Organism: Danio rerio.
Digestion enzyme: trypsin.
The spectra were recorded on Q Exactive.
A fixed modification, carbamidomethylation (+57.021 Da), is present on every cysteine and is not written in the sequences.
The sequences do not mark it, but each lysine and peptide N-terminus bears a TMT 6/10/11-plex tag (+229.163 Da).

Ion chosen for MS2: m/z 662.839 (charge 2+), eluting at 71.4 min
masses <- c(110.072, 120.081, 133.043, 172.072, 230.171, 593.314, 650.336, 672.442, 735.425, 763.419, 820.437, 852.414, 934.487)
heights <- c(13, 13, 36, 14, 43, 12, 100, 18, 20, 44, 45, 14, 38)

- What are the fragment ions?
  120.081 imm F, 133.043 imm C(cam), 172.072 internal GN, 230.171 cleaved tag, 593.314 b3, 650.336 b4, 735.425 a5, 763.419 b5, 820.437 b6, 934.487 b7

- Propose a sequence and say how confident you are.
  EFSGLGNCLV
Confidence: 99%